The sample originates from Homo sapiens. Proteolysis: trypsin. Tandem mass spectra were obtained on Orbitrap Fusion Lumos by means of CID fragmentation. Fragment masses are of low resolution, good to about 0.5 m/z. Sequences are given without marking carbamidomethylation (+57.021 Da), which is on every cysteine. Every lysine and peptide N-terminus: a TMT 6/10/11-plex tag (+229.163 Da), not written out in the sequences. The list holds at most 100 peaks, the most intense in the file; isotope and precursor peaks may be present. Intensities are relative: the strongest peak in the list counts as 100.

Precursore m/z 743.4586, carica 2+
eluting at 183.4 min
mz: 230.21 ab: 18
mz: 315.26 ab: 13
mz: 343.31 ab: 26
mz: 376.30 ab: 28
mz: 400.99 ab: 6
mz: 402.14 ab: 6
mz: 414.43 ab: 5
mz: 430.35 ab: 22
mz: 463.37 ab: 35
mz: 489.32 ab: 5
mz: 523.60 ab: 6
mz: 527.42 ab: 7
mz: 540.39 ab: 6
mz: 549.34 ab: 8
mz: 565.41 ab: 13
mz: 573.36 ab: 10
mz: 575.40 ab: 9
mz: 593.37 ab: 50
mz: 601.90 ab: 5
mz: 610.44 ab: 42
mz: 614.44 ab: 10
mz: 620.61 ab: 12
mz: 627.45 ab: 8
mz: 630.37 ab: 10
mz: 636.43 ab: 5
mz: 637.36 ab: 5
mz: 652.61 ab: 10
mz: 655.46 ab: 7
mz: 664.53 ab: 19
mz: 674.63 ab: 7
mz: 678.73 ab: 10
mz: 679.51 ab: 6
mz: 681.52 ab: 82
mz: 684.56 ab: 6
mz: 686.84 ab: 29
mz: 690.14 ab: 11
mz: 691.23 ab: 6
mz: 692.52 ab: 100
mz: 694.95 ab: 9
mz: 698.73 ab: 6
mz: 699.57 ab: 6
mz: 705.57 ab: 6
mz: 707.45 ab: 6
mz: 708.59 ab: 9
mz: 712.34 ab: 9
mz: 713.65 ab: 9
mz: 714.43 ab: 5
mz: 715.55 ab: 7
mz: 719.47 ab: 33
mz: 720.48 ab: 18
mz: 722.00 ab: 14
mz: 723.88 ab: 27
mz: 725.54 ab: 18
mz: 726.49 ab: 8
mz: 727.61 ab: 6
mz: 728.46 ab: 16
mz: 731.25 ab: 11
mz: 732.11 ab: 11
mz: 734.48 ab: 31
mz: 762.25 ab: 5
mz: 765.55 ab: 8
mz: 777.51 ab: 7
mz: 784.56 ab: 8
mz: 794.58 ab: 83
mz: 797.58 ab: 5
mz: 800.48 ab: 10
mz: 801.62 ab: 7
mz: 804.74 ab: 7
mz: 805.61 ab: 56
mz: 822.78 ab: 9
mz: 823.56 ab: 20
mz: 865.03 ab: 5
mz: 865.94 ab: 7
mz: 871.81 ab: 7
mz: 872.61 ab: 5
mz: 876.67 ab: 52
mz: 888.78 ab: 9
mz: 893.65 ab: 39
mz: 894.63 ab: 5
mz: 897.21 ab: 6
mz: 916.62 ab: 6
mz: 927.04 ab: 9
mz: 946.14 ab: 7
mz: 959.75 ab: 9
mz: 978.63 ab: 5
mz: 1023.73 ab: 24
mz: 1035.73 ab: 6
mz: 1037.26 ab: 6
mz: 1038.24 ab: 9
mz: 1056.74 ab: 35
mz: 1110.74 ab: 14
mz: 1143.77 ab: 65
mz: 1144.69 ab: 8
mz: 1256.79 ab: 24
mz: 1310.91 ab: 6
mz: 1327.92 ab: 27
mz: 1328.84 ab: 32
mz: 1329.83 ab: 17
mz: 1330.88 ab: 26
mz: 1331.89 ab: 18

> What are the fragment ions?
376.30 [y1]; 463.37 [y2]; 610.44 [y3]; 681.52 [y4]; 794.58 [y5]; 893.65 [y6]; 1056.74 [y7]; 1143.77 [y8]; 343.31 [b1]; 430.35 [b2]; 593.37 [b3]; 692.52 [b4]; 805.61 [b5]; 876.67 [b6]; 1023.73 [b7]; 1110.74 [b8]; 575.40 [b3-H2O]; 674.63 [b4-H2O]; 315.26 [a1]; 565.41 [a3]; 664.53 [a4 or y4-NH3]; 734.48 [parent-H2O^2+]; 894.63 [y6 iso1]; 1144.69 [y8 iso1]

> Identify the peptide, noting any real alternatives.
LSYVIAFSK 0.99

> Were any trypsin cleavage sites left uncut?
It has none.

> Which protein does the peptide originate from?
Peptide-N(4)-(N-acetyl-beta-glucosaminyl)asparagine amidase (NGLY1, Q96IV0), residues 373 to 381.

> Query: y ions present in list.
y1, y2, y3, y4, y5, y6, y7 and y8.